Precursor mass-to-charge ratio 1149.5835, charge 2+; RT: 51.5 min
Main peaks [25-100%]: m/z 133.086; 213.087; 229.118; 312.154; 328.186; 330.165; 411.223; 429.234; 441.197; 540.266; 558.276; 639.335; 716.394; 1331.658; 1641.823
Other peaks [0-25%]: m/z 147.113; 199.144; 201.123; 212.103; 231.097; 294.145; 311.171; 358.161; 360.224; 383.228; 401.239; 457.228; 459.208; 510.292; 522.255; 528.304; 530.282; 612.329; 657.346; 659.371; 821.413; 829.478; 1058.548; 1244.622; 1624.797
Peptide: ETVVEVPNVSWNDIGGLENVK
Est. probability: 0.99
Not ruled out: none found
Modifications: none
Elemental formula: C101H160N26O35
Calculated monoisotopic mass: 2297.1539 Da
Cleavages seen: 13 of 20
Residues the ladder does not order: E1-T2, P7-V9, N12-D13, G16-E18, N19-V20
Peak assignments: 147.11 y1, 360.22 y3, 659.37 y6, 716.39 y7, 829.48 y8, 1058.55 y10, 1244.62 y11, 1331.66 y12, 1641.82 y15, 821.41 y15 2+, 231.10 b2, 330.17 b3, 429.23 b4, 558.28 b5, 657.35 b6, 1624.80 y15-NH3, 213.09 b2-H2O, 312.15 b3-H2O, 411.22 b4-H2O, 540.27 b5-H2O, 639.34 b6-H2O, 401.24 a4, 530.28 a5, 199.14 internal VV, 201.12 internal TV, 212.10 internal PN, 229.12 internal VE, 311.17 internal VPN, 328.19 internal VVE

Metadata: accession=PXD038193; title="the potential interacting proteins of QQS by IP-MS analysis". Derived from Arabidopsis thaliana. The sample: material: anthers; time: flower stage 12-15; genotype: wild type; extract: anti-FLAG immunoprecipitation. Digest: trypsin. Spectra were recorded on LTQ using HCD fragmentation.